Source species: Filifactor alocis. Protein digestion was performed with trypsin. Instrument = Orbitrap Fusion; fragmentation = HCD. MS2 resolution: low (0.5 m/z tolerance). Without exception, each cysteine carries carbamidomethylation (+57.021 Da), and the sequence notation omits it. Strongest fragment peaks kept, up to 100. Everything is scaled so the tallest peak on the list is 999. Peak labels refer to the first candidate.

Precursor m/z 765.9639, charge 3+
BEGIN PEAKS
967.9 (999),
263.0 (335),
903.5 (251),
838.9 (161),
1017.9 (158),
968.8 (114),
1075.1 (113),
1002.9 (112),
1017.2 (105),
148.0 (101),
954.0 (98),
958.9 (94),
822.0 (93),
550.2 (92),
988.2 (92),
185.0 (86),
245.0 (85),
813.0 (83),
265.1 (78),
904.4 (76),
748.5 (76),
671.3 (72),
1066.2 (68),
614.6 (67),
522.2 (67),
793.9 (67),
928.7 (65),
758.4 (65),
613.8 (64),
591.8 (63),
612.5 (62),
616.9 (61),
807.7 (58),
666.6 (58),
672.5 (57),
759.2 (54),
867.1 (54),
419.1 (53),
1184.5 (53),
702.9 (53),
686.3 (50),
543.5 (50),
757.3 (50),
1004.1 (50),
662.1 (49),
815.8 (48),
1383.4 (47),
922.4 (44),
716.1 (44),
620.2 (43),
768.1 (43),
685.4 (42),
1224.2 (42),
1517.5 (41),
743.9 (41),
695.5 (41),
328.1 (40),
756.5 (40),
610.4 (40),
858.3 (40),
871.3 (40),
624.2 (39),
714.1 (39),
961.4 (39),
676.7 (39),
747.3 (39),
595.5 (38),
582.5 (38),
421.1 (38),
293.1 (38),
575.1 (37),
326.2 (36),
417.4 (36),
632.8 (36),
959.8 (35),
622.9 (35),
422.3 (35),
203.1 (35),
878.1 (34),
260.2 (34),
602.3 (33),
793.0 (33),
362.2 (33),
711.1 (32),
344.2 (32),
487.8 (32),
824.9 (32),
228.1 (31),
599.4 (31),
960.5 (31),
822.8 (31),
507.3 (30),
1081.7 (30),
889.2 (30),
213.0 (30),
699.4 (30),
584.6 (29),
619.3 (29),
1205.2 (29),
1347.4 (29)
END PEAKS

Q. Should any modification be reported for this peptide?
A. No, none.

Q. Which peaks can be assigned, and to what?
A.
m/z 148.0: y1
m/z 263.0: y2
m/z 362.2: y3
m/z 620.2: y5
m/z 1002.9: y17^2
m/z 293.1: b2
m/z 988.2: b8
m/z 1184.5: b10
m/z 838.9: b14^2
m/z 903.5: b15^2
m/z 967.9: b16^2
m/z 1017.9: b17^2
m/z 1075.1: b18^2
m/z 245.0: y2-H2O
m/z 958.9: b16-H2O^2
m/z 265.1: a2

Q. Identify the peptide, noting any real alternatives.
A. {"YEEGDTHRPVGCDCEEVDE": 0.99}

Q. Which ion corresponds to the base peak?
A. The ion at m/z 967.9 is b16^2, corresponding to the first 16 residues (YEEGDTHRPVGCDCEE), charge 2+.

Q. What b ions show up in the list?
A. b2, b8, b10, b14, b15, b16, b17 and b18.

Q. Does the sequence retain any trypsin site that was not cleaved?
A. None were missed.

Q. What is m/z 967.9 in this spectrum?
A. Ion: b16^2. m/z: 967.9. Corresponds to the first 16 residues (YEEGDTHRPVGCDCEE), charge 2+.